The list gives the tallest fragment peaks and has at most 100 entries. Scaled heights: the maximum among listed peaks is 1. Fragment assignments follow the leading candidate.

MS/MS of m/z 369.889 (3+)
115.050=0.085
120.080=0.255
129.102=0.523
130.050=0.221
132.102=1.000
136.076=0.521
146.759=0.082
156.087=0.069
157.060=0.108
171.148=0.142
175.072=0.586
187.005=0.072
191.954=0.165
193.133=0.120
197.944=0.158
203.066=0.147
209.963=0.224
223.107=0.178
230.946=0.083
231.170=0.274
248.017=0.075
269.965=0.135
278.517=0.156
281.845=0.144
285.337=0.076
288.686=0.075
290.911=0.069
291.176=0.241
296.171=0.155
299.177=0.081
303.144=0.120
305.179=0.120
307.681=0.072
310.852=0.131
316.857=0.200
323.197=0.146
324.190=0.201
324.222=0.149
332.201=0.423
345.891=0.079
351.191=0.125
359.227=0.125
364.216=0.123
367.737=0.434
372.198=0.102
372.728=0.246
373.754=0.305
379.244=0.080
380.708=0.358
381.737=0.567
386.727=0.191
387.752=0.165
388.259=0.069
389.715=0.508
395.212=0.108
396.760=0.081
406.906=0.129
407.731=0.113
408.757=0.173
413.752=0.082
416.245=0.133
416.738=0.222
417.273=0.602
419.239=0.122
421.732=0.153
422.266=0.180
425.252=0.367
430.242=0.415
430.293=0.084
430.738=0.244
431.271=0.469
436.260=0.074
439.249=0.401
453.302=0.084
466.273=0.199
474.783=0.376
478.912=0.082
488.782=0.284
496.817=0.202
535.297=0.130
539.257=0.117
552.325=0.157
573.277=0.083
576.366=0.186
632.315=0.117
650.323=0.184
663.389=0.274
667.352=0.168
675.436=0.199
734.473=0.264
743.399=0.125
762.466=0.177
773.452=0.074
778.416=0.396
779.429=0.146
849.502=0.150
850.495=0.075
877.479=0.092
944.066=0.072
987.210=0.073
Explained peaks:
132.102,y1 +L
231.170,y2 +V
453.302,y7^2
496.817,y8^2 +S
203.066,b2 +DS
650.323,b5 +YRK
778.416,b6 +K
389.715,b6^2
877.479,b7 +V
439.249,b7^2
488.782,b8^2 +V
632.315,b5-H2O
380.708,b6-H2O^2
430.242,b7-H2O^2
430.738,b7-NH3^2
175.072,a2
364.216,prec-NH3^3
535.297,internal-SYRK
576.366,internal-YRKK
136.076,immonium Y
Proposed peptides:
1) DSYRKKVVL: 0.99
Formula: C50H86N14O14 | Calculated mass: 1106.6448 Da | Intensity explained: 31% | Cleavages seen: 6 of 8 | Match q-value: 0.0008 | Neutral mass: 1106.645 Da

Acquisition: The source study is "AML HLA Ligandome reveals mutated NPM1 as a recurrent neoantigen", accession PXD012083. Sampled organism(s): Homo sapiens. Sample details: material: peripheral blood mononuclear cells; clinical group: acute myeloid leukemia; extract: HLA-bound peptides (immunoprecipitation). Keep in mind that nobody digested this sample with a protease before measuring it. For these spectra the fragmentation method was HCD.